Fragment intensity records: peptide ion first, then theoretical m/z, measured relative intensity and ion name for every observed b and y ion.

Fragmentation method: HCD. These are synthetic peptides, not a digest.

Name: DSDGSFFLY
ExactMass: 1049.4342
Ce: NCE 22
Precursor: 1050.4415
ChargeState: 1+
mzs: [295.165,375.115,442.234,462.147,589.302,609.215,676.334,756.284,848.383,869.368,935.415]
intensities: [0.030,0.010,0.050,0.040,0.070,0.240,0.030,0.710,0.100,1.000,0.020]
annotation: ["y2","b4","y3","b5","y4","b6","y5","b7","y7","b8","y8"]

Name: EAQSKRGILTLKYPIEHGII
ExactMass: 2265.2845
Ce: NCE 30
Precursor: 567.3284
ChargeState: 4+
mzs: [132.102,201.087,245.186,389.727,439.266,471.258,492.285,496.956,529.307,567.002,599.351,646.723,655.702,663.399,674.709,681.393,689.409,712.404,713.088,744.930,778.446,941.509]
intensities: [0.617,0.037,0.111,0.383,0.111,0.185,0.222,0.271,0.074,0.161,0.173,0.136,0.123,0.432,1.000,0.111,0.111,0.235,0.123,0.259,0.691,0.161]
annotation: ["y1","b2","y2","y7 2+","y4","y8 2+","b9 2+","b13 3+","b14 3+","b15 3+","b11 2+","y17 3+","b17 3+","b12 2+","b18 3+","y6","y18 3+","b19 3+","y19 3+","b13 2+","y7","y8"]

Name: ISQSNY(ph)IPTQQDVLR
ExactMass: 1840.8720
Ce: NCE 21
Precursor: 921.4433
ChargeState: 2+
mzs: [175.119,288.203,329.182,387.271,416.214,502.298,530.257,630.357,757.356,758.416,773.287,821.385,859.463,864.901,886.371,956.516,1069.600,1212.530,1312.630,1426.673,1513.705]
intensities: [0.050,0.030,0.010,0.020,0.030,0.020,0.030,0.040,0.030,0.020,0.180,0.090,0.020,0.060,0.460,1.000,0.180,0.010,0.050,0.030,0.050]
annotation: ["y1","y2","b3","y3","b4","y4","b5","y5","y12 2+","y6","b6","y13 2+","y7","y14 2+","b7","y8","y9","b10","y10","y11","y12"]

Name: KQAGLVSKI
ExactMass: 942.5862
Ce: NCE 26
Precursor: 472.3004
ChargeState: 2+
mzs: [132.102,257.161,260.197,328.198,342.706,347.229,406.753,408.253,446.297,498.303,559.381,597.372,616.403,684.404,687.440,812.499,815.499]
intensities: [0.200,0.150,0.375,0.125,0.025,0.450,0.200,0.050,0.175,0.275,0.025,1.000,0.200,0.950,0.750,0.275,0.650]
annotation: ["y1","b2","y2","b3","b7 2+","y3","b8 2+","y8 2+","y4","b5","y5","b6","y6","b7","y7","b8","y8"]

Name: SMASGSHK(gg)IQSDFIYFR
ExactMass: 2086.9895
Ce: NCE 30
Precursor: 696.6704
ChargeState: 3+
mzs: [175.119,219.080,243.129,290.117,322.187,377.149,485.251,538.264,571.275,598.335,715.875,745.403,784.404,827.920,856.431,860.430,899.947,935.466,947.462,1000.986,1013.483,1075.521,1188.605,1430.743]
intensities: [0.060,0.360,0.010,0.130,0.050,0.020,0.200,0.020,0.020,0.140,0.030,0.220,0.120,0.060,0.200,0.110,0.400,1.000,0.370,0.030,0.050,0.260,0.170,0.070]
annotation: ["y1","b2","y3 2+","b3","y2","b4","y3","y8 2+","b10 2+","y4","y10 2+","y5","y11 2+","y12 2+","y13 2+","y6","y14 2+","y15 2+","y7","y16 2+","b9","y8","y9","y10"]

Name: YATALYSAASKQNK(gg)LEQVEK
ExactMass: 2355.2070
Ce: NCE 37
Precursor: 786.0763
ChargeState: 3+
mzs: [147.113,235.108,276.155,336.155,375.224,407.193,503.282,632.325,679.375,722.891,745.409,758.410,793.928,837.444,918.976,975.518,987.547,1061.561,1101.590,1229.648,1357.743,1444.775,1515.812]
intensities: [0.310,1.000,0.450,0.460,0.340,0.130,0.350,0.330,0.170,0.180,0.370,0.110,0.110,0.460,0.530,0.150,0.150,0.110,0.340,0.220,0.090,0.220,0.120]
annotation: ["y1","b2","y2","b3","y3","b4","y4","y5","y10 2+","y11 2+","y6","y12 2+","y13 2+","y14 2+","y15 2+","y16 2+","y7","y18 2+","y8","y9","y10","y11","y12"]

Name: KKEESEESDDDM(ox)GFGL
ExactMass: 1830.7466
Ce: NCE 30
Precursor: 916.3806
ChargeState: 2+
mzs: [132.102,189.123,336.192,393.213,515.282,540.249,602.314,646.760,720.278,731.357,748.788,822.323,850.833,860.400,1062.459,1177.485,1292.512,1439.548,1496.569]
intensities: [0.206,0.984,0.444,0.254,0.286,0.619,0.254,0.508,0.429,0.381,0.936,1.000,0.571,0.793,0.333,0.333,0.730,0.397,0.302]
annotation: ["y1","y2","y3","y4","b4","y5","b5","b11 2+","b12 2+","b6","b13 2+","b14 2+","b15 2+","b7","b9","b10","b11","b12","b13"]

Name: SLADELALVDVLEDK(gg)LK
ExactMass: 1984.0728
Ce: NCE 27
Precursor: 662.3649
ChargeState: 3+
mzs: [147.113,201.123,260.197,272.160,387.187,430.248,479.782,502.335,516.230,537.295,586.830,617.362,629.314,643.372,678.890,700.351,735.432,746.404,799.954,813.435,857.467,859.488,892.986,912.504,949.528,958.557,1027.531,1073.584,1126.599,1172.652,1285.736,1356.773,1469.857]
intensities: [0.090,0.920,0.070,0.170,0.060,0.090,0.050,0.110,0.060,0.050,0.070,0.300,0.070,0.070,0.140,0.190,0.140,0.680,0.090,0.190,0.240,0.680,1.000,0.070,0.010,0.210,0.160,0.770,0.040,0.440,0.250,0.140,0.010]
annotation: ["y1","b2","y2","b3","b4","y6 2+","y7 2+","y3","b5","y8 2+","y9 2+","y4","b6","y10 2+","y11 2+","b7","y12 2+","y5","y13 2+","b8","y14 2+","y6","y15 2+","b9","y16 2+","y7","b10","y8","b11","y9","y10","y11","y12"]